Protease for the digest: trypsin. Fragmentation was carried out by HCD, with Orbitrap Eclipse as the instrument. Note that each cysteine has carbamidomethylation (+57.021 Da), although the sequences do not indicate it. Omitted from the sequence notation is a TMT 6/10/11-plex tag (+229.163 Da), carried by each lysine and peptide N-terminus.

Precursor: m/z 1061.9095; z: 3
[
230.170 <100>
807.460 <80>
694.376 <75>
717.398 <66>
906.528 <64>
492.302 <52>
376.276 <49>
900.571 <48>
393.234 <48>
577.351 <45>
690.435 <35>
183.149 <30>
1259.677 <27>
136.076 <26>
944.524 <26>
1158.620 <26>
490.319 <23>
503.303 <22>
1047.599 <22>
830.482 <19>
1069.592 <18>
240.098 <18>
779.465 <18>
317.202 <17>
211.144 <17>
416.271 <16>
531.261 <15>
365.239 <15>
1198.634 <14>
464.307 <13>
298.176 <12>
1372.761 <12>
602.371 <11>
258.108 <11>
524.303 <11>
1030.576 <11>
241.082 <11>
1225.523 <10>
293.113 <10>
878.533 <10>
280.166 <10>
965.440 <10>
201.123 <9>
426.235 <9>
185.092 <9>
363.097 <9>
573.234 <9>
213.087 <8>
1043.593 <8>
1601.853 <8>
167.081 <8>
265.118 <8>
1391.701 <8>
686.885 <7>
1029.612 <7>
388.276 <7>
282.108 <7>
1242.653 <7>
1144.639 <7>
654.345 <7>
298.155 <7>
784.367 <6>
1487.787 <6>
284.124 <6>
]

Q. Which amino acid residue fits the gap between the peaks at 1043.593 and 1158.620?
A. The spacing of 115.027 matches aspartate (D), whose residue mass is 115.027.

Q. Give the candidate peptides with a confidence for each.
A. SVSVDLNVDPSLQIDIPDALSERDK
Confidence: 0.99

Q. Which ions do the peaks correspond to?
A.
m/z 376.276: y1
m/z 1047.599: y7
m/z 524.303: y7^2
m/z 1259.677: y9
m/z 1372.761: y10
m/z 686.885: y10^2
m/z 1487.787: y11
m/z 317.202: b1
m/z 416.271: b2
m/z 503.303: b3
m/z 602.371: b4
m/z 717.398: b5
m/z 830.482: b6
m/z 944.524: b7
m/z 1043.593: b8
m/z 1158.620: b9
m/z 1030.576: y7-NH3
m/z 1242.653: y9-NH3
m/z 388.276: a2
m/z 280.166: int PSL-H2O
m/z 284.124: int PDA
m/z 298.176: int PSL
m/z 426.235: int PSLQ
m/z 654.345: int PSLQID
m/z 230.170: whole tag

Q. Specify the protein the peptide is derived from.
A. Sorting nexin-5 (Snx5, Q9D8U8), residues 20 to 44.